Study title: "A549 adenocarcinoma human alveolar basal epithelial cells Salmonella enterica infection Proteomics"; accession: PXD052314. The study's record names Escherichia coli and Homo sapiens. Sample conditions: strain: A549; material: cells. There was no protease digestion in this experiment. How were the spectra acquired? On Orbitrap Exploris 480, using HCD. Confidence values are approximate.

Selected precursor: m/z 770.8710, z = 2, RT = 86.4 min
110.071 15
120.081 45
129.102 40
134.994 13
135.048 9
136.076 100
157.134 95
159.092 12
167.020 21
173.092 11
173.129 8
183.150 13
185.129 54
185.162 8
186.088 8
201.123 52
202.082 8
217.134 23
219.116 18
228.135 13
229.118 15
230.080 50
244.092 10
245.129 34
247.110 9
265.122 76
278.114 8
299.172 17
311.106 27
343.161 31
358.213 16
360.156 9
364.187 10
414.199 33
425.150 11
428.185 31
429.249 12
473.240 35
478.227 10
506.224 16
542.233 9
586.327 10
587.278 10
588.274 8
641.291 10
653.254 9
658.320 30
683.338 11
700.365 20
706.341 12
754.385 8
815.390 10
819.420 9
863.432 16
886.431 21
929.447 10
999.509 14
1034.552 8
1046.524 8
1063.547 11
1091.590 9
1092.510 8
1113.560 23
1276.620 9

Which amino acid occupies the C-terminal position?
Valine, i.e. V.

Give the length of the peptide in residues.
Number of residues: 13.

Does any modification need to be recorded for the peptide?
Yes, this peptide carries oxidation on M12.

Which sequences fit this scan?
AINDPFIDLNYM(ox)V
Match confidence: 99%

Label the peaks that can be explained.
- y2, 265.122
- y3, 428.185
- y4, 542.233
- b2, 185.129
- b3, 299.172
- b4, 414.199
- b6, 658.320
- b8, 886.431
- b9, 999.509
- b10, 1113.560
- b11, 1276.620
- y2-CH4SO, 201.123
- y2-H2O, 247.110
- y3-CH4SO, 364.187
- y4-CH4SO, 478.227
- y6-CH4SO, 706.341
- y7-CH4SO, 819.420
- y9-CH4SO, 1063.547
- b6-NH3, 641.291
- b7-NH3, 754.385
- a2, 157.134
- internal PF-CO, 217.134
- internal IN, 228.135
- internal ID, 229.118
- internal PF, 245.129
- internal NY, 278.114
- internal YM(ox), 311.106
- internal IND, 343.161
- internal PFI, 358.213
- internal DPF, 360.156
- internal NYM(ox), 425.150
- internal DPFI, 473.240
- internal DLNY, 506.224
- internal PFIDL, 586.327
- internal PFIDLN, 700.365
- imm F, 120.081
- imm Y, 136.076